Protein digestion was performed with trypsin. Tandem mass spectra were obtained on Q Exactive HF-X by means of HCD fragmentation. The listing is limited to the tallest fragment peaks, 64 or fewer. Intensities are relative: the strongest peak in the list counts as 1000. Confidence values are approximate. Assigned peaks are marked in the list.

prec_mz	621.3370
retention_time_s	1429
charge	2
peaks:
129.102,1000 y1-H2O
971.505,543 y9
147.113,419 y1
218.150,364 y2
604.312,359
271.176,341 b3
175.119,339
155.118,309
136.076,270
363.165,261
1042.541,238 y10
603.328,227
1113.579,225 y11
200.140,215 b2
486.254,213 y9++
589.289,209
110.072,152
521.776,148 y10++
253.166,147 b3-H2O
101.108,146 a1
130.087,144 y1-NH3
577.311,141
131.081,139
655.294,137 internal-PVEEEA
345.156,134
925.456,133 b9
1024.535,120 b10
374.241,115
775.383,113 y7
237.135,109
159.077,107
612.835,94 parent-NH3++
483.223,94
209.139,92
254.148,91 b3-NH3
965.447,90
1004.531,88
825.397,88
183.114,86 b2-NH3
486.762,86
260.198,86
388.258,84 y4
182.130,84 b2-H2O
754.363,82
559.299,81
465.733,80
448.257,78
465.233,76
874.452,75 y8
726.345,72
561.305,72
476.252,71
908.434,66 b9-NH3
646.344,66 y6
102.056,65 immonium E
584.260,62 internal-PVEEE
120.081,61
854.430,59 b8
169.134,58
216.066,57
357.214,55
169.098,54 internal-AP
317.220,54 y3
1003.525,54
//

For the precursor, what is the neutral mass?
With 1.00728 as the proton mass, (m/z − 1.00728) × 2 = 1240.659 Da.

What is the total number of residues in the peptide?
Its length is 12 residues.

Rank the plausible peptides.
KAAPVEEEAVAK [0.90]

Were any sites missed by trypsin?
1: after K1.

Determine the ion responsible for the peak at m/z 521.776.
Assignment for m/z 521.776: y10++, i.e. the last 10 residues (APVEEEAVAK), charge 2+.

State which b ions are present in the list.
b2, b3, b8, b9 and b10.